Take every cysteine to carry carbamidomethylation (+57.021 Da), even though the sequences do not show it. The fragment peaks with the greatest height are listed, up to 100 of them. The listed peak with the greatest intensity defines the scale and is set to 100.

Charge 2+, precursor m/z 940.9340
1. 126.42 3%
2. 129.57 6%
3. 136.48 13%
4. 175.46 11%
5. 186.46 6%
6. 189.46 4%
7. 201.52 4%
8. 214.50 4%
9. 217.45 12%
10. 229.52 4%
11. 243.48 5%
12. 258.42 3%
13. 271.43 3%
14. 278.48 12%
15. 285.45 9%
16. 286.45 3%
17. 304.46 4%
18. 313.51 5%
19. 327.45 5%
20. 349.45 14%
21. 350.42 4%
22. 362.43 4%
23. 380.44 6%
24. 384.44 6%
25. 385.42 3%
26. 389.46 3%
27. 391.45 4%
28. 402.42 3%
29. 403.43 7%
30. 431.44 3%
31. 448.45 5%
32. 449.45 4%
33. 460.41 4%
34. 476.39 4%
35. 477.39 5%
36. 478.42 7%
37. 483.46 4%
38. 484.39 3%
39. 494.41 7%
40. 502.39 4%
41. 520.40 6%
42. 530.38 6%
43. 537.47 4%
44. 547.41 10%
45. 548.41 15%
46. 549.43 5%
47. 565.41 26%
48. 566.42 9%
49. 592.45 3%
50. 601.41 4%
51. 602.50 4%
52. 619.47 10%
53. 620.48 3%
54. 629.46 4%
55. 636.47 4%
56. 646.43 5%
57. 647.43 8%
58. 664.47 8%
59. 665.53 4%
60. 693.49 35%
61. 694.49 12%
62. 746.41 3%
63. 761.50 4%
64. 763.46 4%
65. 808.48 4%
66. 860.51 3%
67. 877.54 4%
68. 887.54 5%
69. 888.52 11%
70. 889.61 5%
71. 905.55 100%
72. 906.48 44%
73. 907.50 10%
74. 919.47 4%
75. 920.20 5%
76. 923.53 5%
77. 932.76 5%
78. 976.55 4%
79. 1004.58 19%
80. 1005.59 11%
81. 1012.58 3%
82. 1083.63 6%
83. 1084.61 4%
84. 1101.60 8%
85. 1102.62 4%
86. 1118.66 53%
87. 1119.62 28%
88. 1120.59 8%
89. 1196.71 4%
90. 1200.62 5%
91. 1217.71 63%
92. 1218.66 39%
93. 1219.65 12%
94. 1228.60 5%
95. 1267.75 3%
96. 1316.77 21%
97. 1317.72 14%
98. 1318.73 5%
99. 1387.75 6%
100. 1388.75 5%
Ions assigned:
391.45 → y(3)
478.42 → y(4)
592.45 → y(5)
693.49 → y(6)
808.48 → y(7)
905.55 → y(8)
1004.58 → y(9)
1118.66 → y(10)
1217.71 → y(11)
1316.77 → y(12)
1387.75 → y(13)
494.41 → b(4)
565.41 → b(5)
664.47 → b(6)
763.46 → b(7)
877.54 → b(8)
976.55 → b(9)
460.41 → y(4)-H2O
887.54 → y(8)-H2O
1101.60 → y(10)-NH3
476.39 → b(4)-H2O
477.39 → b(4)-NH3
547.41 → b(5)-H2O
548.41 → b(5)-NH3
646.43 → b(6)-H2O
647.43 → b(6)-NH3
746.41 → b(7)-NH3
860.51 → b(8)-NH3
537.47 → a(5)
636.47 → a(6)
888.52 → y(8)-NH3 or y(16)-H2O^2
549.43 → b(5)-NH3 isotope
566.42 → b(5) isotope
665.53 → b(6) isotope
906.48 → y(8) isotope
1005.59 → y(9) isotope
1102.62 → y(10)-NH3 isotope
1119.62 → y(10) isotope
1218.66 → y(11) isotope
1317.72 → y(12) isotope
1388.75 → y(13) isotope
Plausible peptides:
* SEYNAVVNVPDTNSSER: confident, 99%
Calculated monoisotopic mass: 1879.8548 Da
Matched intensity: 65%
Bond coverage: 11 of 16
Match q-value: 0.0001
Protein match: K Homology domain-containing protein (A0A913XIN7)
Protein's organism: Exaiptasia diaphana
Measured neutral mass: 1879.853 Da
Stretches of unproven order: S1-N4, S15-R17

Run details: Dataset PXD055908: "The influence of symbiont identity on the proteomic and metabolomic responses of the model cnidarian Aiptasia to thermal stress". Source species: Exaiptasia diaphana. Host fraction separated from symbionts by centrifugation, freeze-dried; proteins from metabolite-extraction pellet by filter-aided prep (SDC, reduction, alkylation, trypsin), C18 desalting; nanoLC C18 gradient, Orbitrap Fusion Lumos DDA top-20 HCD, ion-trap MS2. Sample details: material: host tissue fraction (symbionts removed). Proteolysis was carried out with trypsin. Instrument: Orbitrap Fusion Lumos, HCD. Fragment masses are of low resolution, good to about 0.5 m/z.